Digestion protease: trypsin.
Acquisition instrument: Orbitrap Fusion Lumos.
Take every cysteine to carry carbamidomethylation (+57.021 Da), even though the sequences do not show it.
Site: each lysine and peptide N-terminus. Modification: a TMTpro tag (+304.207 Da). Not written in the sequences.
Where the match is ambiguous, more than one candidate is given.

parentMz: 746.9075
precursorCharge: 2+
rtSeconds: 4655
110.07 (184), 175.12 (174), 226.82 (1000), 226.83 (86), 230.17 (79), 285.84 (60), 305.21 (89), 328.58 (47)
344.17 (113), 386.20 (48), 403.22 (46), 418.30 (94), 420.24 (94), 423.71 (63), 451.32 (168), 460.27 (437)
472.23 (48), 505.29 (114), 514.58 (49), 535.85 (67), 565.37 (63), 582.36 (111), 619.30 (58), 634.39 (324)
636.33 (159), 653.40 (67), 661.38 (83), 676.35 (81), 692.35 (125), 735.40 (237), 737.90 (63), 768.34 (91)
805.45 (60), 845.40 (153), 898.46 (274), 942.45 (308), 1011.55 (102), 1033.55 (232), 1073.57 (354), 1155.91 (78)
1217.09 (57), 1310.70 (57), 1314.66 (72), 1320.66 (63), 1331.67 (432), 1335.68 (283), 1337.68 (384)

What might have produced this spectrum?
DGSQLLDVWR
Assignment confidence: 0.99

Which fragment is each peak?
y_1 175.12, whole tag 305.21, y_2-NH3 344.17, internal GSQL 386.20, b_1 420.24, y_3 460.27, b_4 692.35, precursor-H2O(2+) 737.90, b_7 1033.55, y_9 1073.57

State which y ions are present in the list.
y1, y3 and y9.